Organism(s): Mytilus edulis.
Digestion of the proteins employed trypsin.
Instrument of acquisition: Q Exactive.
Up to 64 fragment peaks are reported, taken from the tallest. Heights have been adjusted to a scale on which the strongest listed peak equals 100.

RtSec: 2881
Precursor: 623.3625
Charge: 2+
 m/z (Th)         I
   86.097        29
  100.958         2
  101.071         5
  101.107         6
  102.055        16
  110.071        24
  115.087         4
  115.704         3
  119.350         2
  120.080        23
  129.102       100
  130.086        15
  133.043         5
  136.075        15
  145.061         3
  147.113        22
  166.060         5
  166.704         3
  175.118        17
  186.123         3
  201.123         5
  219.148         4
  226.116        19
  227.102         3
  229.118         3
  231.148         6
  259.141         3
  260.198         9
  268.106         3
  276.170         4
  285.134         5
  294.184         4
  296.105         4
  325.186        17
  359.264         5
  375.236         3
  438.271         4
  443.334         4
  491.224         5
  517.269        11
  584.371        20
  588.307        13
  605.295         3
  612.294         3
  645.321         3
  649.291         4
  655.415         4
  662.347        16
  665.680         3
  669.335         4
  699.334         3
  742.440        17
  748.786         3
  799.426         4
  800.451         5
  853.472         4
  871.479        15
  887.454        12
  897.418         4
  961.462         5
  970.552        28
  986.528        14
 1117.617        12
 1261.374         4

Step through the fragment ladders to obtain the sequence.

Converting the precursor at m/z 623.3625 (2+) to neutral mass gives 1244.710 Da.

y series | from C-terminus | start H2O + H+ (19.018):
y1 147.113: +128.095 = K
y2 260.198: +113.085 = L/I
y3 359.264: +99.066 = V
y5 584.371: +225.107 = tentatively P + Q, order unknown
y6 655.415: +71.044 = A
y7 742.440: +87.025 = S
y8 871.479: +129.039 = E
y9 970.552: +99.073 = V
y10 1117.617: +147.065 = F
End of the y ladder to MH+: 128.10 = K

b series, read from the N-terminus, starting from a proton (1.007):
b2 276.170: +275.163 = tentatively F + K, order unknown
b3 375.236: +99.066 = V
b ion 662.347: +287.111 = tentatively T + W, order unknown
b ion 887.454: +225.107 = tentatively P + Q, order unknown
b ion 986.528: +99.074 = V
The last b ion falls 241.18 short of MH+ minus water, which corresponds to tentatively K + L/I, order unknown

Together the steps give KFVESA[225.107]VLK, with each open stretch written as its mass. Leu and Ile weigh the same, so both are written L.

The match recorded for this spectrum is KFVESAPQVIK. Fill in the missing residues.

225.107: PQ, 225.111 by calculation
Total: 1244.713 Da calculated, 1244.710 Da from the precursor.

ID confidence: high, 99%
Annotation: immonium L/I 86.097, immonium Q 101.071, a1 101.107, immonium E 102.055, immonium F 120.080, y1-H2O 129.102, y1-NH3 130.086, y1 147.113, int VE-CO 201.123, int PQ 226.116, int VE 229.118, b2-NH3 259.141, y2 260.198, b2 276.170, int PQV 325.186, y3 359.264, b3 375.236, int PQVI 438.271, y5 584.371, b6-NH3 645.321, y6 655.415, b6 662.347, y7 742.440, y8-H2O 853.472, y8 871.479, b8 887.454, y9 970.552, b9 986.528, y10 1117.617